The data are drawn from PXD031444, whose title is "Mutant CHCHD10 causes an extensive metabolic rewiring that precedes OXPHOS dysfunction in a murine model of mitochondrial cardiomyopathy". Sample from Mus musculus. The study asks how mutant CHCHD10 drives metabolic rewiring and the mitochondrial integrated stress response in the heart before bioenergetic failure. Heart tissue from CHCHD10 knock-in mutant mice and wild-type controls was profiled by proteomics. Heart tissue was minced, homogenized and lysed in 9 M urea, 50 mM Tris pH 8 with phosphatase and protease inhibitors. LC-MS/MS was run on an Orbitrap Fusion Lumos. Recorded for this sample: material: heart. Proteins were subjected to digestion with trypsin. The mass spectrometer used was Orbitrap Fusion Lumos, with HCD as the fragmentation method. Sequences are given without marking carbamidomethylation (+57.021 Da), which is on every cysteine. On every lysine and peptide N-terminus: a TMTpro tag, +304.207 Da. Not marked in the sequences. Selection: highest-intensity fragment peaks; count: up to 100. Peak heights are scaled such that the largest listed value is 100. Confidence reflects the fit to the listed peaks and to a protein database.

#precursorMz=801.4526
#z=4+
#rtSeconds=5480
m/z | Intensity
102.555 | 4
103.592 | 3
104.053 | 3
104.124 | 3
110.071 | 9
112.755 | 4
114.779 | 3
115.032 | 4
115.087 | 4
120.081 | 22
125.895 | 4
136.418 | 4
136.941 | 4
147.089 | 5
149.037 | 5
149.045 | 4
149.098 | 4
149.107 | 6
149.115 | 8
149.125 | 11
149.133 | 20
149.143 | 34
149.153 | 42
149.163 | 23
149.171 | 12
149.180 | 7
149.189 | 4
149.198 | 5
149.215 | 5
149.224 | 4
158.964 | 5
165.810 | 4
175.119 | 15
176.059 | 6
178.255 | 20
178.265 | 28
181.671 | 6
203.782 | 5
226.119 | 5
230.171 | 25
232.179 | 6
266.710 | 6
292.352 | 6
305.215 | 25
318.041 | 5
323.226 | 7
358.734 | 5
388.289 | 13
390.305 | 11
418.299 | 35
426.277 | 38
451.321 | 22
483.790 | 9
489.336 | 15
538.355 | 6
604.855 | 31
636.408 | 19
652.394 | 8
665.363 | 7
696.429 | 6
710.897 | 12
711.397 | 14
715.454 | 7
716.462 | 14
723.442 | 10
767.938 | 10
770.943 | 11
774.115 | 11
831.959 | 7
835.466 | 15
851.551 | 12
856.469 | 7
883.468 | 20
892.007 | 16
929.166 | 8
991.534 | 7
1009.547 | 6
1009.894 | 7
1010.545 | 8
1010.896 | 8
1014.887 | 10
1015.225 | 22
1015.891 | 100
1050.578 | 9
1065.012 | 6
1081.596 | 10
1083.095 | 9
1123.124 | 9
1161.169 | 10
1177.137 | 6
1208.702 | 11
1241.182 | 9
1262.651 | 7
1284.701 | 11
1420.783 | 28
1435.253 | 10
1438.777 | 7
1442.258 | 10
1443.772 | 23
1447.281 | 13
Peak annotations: 175.119 y1 | 851.551 y4 | 426.277 y4++ | 483.790 y5++ | 1208.702 y7 | 604.855 y7++ | 1420.783 y9 | 710.897 y9++ | 831.959 y11++ | 774.115 y14+++ | 856.469 y16+++ | 929.166 y18+++ | 418.299 b1 | 489.336 b2 | 636.408 b3 | 723.442 b4 | 883.468 b5 | 770.943 b8++ | 835.466 b9++ | 892.007 b10++ | 390.305 a1 | 104.053 imm. M | 120.081 imm. F | 305.215 whole tag | 711.397 y9++ iso1
Proposed peptide: IAFSCPQKELPDLEDLMKR
Confidence: secure
Modified residues: only the fixed ones
Precursor mass error: +3.2 ppm
Share of listed intensity explained: 34%
Bond coverage: 12 of 18
Source protein: Glyoxalase domain-containing protein 4 (Glod4, Q9CPV4)
Protein positions: 202-220
Organism: Mus musculus